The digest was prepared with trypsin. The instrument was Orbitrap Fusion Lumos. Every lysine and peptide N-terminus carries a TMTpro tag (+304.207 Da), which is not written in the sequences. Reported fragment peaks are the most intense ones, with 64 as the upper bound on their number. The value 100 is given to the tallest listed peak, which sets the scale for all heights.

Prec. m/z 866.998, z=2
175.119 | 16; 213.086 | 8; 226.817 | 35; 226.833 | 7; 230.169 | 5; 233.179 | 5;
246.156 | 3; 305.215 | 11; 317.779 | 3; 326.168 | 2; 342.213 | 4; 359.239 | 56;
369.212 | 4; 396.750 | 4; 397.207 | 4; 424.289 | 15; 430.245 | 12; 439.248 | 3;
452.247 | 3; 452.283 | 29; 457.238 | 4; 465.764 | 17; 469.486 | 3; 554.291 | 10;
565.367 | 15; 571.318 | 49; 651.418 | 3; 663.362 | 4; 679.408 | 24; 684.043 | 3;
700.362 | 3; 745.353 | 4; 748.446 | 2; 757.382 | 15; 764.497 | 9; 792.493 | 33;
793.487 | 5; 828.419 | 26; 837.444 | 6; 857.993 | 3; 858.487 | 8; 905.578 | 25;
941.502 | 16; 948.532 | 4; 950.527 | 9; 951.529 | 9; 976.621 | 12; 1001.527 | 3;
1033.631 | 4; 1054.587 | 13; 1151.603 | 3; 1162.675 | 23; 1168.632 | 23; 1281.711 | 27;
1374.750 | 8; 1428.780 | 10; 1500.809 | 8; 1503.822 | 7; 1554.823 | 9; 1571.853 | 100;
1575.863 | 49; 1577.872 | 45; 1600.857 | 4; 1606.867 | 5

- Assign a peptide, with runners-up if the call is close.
  FLNLIAGEPDIAR 99%

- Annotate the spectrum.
  y1 (175.119) | y2 (246.156) | y3 (359.239) | y5 (571.318) | y6 (700.362) | y7 (757.382) | y8 (828.419) | y9 (941.502) | y10 (1054.587) | y11 (1168.632) | y12 (1281.711) | b1 (452.283) | b2 (565.367) | b3 (679.408) | b4 (792.493) | b5 (905.578) | b6 (976.621) | b7 (1033.631) | b8 (1162.675) | b10 (1374.750) | y3-NH3 (342.213) | y4-NH3 (457.238) | y5-NH3 (554.291) | y11-NH3 (1151.603) | a1 (424.289) | a3 (651.418) | a4 (764.497) | parent-H2O^2 (857.993) | parent-NH3^2 (858.487) | PD internal (213.086) | PDI internal (326.168) | PDIA internal (397.207) | intact tag (305.215)

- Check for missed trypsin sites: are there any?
  Missed sites: 0.